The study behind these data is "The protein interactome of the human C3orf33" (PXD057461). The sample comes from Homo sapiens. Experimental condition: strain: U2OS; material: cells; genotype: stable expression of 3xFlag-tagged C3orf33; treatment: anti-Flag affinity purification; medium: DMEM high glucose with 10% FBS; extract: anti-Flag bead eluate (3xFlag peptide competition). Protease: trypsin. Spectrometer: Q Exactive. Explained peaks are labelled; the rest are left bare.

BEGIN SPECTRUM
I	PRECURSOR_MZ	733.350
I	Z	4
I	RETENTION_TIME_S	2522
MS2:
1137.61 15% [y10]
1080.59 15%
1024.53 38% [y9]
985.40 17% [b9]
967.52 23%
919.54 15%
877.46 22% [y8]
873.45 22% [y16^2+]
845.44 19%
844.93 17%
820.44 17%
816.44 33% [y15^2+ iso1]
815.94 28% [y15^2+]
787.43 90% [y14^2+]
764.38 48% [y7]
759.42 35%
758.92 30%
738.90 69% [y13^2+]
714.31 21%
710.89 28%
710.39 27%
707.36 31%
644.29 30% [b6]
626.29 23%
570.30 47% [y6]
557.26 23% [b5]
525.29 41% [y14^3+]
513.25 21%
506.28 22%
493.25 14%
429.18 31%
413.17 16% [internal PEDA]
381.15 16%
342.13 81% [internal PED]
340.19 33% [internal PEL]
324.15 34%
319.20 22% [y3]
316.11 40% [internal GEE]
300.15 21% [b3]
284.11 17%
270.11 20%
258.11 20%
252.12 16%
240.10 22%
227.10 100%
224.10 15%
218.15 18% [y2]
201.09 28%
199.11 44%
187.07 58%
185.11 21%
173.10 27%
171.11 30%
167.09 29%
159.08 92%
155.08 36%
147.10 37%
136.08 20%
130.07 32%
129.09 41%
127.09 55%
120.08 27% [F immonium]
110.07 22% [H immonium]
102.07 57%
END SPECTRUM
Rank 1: IGEEQSPEDAEDGPPELLFIH[Carbamidomethyl]GGHTAK, likely